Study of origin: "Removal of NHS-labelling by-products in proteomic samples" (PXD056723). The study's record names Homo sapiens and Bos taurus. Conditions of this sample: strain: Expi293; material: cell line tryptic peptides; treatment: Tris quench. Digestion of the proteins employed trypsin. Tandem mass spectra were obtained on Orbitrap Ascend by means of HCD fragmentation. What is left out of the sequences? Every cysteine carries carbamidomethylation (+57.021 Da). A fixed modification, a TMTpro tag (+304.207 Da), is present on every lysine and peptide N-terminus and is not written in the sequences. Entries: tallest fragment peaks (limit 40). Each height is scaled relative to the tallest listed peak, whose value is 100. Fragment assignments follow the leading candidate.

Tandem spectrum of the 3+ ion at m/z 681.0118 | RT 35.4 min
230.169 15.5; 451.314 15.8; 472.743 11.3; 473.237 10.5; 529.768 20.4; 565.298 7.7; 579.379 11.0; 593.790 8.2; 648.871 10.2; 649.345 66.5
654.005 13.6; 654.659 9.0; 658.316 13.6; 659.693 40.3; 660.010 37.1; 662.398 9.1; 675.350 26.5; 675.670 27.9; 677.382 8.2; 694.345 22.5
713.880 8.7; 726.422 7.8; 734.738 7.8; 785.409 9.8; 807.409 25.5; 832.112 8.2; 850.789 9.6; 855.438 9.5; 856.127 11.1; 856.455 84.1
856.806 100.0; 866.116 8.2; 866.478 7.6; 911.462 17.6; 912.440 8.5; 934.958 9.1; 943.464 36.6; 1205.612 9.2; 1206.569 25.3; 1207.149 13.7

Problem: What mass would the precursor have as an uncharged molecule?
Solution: In daltons, 2040.014, from (m/z − 1.00728) × 3.

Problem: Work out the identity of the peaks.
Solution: 451.31 = y1+, 579.38 = y2+, 726.42 = y3+, 565.30 = b2+, 694.35 = b3+, 807.41 = b4+, 472.74 = b5++, 529.77 = b6++, 593.79 = b7++, 658.32 = b8++, 675.35 = parent-NH3+++

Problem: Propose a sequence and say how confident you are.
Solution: MEELHNQEM(ox)QK, probability 99%